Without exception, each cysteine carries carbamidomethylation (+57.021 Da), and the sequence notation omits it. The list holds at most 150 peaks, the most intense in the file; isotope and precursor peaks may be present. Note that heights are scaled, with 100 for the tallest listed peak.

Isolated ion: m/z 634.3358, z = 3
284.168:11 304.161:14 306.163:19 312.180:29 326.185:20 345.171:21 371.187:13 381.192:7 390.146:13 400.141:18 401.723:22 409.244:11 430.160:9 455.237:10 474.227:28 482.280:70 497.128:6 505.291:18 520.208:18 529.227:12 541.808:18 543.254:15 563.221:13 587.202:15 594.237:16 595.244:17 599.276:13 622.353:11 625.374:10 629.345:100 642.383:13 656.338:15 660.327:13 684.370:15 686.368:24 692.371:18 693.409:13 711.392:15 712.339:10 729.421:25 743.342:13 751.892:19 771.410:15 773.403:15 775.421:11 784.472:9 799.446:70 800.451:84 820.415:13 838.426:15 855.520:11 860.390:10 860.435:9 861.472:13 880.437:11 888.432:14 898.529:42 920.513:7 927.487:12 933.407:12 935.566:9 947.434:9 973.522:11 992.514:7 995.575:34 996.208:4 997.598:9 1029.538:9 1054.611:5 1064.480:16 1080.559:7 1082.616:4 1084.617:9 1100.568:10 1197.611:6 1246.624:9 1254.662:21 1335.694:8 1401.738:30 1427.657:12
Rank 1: IISWFGDSPVAVFGLHR
Confidence: 0.99
Modifications: none; Chemical formula: C91H133N23O22; Matched intensity: 36%; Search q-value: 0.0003
Peak assignments:
312.180 y2 +HR
482.280 y4 +GL
629.345 y5 +F
799.446 y7 +AV
898.529 y8 +V
995.575 y9 +P
1082.616 y10 +S
541.808 y10++
1254.662 y12 +GD
1401.738 y13 +F
711.392 y6-NH3
692.371 y13-H2O++
686.368 b6-H2O
888.432 b8-H2O
455.237 FGLH internal

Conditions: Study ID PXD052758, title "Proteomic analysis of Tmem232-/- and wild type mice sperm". Source species: Mus musculus. Proteins were proteolysed with trypsin. MS instrument: timsTOF Pro. The peak lists were processed by MaxQuant, which moves fragments of known charge to their 1+ m/z.